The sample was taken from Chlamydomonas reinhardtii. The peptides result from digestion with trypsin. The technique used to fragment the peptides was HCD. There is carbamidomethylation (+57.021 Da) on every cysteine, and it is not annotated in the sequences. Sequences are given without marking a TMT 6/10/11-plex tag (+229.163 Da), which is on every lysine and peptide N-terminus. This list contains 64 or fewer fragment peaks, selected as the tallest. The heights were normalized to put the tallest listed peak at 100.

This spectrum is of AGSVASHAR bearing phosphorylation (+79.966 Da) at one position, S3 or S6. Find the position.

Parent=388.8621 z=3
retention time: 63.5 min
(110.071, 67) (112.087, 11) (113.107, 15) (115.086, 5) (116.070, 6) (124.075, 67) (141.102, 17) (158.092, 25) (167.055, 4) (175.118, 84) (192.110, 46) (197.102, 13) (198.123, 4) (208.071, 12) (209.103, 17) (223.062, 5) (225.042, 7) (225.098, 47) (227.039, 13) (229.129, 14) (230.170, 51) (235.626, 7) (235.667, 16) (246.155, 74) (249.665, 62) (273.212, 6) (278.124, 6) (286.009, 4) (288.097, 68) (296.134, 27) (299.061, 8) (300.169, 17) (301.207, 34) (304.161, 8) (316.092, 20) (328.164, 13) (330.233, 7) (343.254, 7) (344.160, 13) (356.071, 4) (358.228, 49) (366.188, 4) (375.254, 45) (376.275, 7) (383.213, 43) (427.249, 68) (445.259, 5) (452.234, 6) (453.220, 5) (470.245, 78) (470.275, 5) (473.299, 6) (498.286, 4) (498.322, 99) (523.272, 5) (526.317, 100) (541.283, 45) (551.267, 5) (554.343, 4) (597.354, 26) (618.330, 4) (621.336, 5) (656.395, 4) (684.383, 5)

The modified site is S3, giving AGS[Phospho]VASHAR. Fits S3, not S6: y4++ at 235.626, y4 at 470.245 and y5 at 541.283.

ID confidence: 0.99
Marked peaks:
| m/z | ion |
|---|---|
| 110.071 | imm(H) |
| 112.087 | imm(R-NH3) |
| 158.092 | y1-NH3 |
| 175.118 | y1 |
| 192.110 | y3++ |
| 197.102 | internal-SH-CO |
| 209.103 | internal-HA |
| 225.098 | internal-SH |
| 229.129 | y2-NH3 |
| 230.170 | whole tag |
| 235.626 | y4++ |
| 246.155 | y2 |
| 273.212 | a1 |
| 278.124 | internal-ASH-H2O |
| 296.134 | internal-ASH |
| 301.207 | b1 |
| 330.233 | a2 |
| 358.228 | b2 |
| 366.188 | y3-NH3 |
| 383.213 | y3 |
| 427.249 | b3-H3PO4 |
| 452.234 | y4-H2O |
| 453.220 | y4-NH3 |
| 470.245 | y4 |
| 523.272 | y5-H2O |
| 526.317 | b4-H3PO4 |
| 541.283 | y5 |
| 597.354 | b5-H3PO4 |
| 684.383 | b6-H3PO4 |